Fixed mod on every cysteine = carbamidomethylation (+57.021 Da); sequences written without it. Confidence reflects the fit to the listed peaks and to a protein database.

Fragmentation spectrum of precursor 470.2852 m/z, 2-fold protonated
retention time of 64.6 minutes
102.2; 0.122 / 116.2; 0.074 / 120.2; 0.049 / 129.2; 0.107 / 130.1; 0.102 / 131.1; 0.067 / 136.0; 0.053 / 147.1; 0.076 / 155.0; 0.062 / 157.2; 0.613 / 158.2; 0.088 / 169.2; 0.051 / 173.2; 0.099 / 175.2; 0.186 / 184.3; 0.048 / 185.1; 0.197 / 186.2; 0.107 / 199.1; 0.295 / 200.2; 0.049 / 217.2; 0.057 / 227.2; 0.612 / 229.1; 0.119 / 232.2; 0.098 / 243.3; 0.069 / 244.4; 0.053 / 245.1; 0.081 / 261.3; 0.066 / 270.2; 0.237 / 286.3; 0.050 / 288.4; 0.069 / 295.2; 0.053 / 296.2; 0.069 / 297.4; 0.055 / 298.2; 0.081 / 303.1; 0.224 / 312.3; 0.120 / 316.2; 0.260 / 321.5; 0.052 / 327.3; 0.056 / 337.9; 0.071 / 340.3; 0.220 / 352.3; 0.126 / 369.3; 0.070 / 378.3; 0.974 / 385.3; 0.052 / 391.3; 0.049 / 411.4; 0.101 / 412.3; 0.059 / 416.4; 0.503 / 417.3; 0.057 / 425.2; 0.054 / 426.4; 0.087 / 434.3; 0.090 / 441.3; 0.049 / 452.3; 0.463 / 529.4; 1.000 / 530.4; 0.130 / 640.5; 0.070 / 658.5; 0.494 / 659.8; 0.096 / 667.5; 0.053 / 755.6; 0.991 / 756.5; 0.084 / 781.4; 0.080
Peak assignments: 175.2 (y1), 232.2 (y2), 303.1 (y3), 416.4 (y4), 529.4 (y5), 658.5 (y6), 755.6 (y7), 378.3 (y7^2), 185.1 (b2), 411.4 (b4), 286.3 (y3-NH3), 640.5 (y6-H2O), 157.2 (a2 or y1-H2O), 417.3 (y4 M+1), 530.4 (y5 M+1), 756.5 (y7 M+1)
Top hit: AIPELLAGR
Confidence: 99%
PTMs: none | Elemental formula: C42H74N12O12 | Calculated mass: 938.5549 Da | Precursor error: +1.0 ppm | Protein: RNA helicase (DR_0335, Q9RXH8) | Protein's organism: Deinococcus radiodurans | Observed mass: 938.556 Da | Order not fixed by the main ion series: A1-I2

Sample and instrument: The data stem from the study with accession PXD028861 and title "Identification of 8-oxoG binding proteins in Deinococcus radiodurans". organism=Deinococcus radiodurans R1 = ATCC 13939 = DSM 20539. The sample was digested using trypsin. Which fragmentation method? HCD. Fragment tolerance: 0.5 m/z.